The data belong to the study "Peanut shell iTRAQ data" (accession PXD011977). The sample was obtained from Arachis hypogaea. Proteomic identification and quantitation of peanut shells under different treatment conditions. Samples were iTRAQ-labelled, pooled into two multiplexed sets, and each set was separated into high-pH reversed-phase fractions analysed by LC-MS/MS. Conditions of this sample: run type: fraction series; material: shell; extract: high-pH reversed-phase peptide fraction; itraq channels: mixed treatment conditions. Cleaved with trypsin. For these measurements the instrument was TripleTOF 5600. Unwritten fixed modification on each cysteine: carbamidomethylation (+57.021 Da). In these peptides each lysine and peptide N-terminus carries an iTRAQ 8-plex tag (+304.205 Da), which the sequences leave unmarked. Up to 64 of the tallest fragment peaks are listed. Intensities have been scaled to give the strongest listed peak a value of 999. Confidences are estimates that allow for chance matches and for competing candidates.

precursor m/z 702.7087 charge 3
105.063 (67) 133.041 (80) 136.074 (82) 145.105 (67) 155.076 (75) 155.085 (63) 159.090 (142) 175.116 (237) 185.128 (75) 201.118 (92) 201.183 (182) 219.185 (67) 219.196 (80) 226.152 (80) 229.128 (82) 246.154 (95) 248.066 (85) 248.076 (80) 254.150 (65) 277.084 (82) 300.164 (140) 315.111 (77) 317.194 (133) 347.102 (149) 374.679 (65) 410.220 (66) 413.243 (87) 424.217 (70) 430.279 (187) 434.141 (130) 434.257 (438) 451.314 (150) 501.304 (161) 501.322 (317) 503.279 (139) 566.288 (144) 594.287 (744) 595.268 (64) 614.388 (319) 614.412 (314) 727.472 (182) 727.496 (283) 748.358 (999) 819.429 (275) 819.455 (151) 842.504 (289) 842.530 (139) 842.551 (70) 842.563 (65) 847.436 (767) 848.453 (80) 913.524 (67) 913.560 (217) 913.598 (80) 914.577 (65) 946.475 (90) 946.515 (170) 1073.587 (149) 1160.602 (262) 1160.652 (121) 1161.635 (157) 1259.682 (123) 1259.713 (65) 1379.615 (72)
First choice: ECPGVVSCADILALAAR - near certain, 99%
PTMs: only the fixed ones | Chemical formula: C82[13C]7H152N25[15N]O28S2 | Theoretical neutral mass: 2105.0916 Da | Error: +6.0 ppm | Explained intensity: 61% | Bonds covered: 15 of 16 | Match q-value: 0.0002 | Observed mass: 2105.104 Da
Ion assignments:
175.116,y1
185.128,LA internal
229.128,y2-NH3
246.154,y2
254.150,PGV internal
300.164,y3-NH3
315.111,CPG internal
317.194,y3
347.102,CAD internal
413.243,y4-NH3
430.279,y4
434.257,b1
501.322,y5
566.288,a2
594.287,b2
614.388,y6
727.472,y7
748.358,b4
842.504,y8
847.436,b5
913.560,y9
946.515,b6
1073.587,y10
1160.602,y11
1259.682,y12
1379.615,b10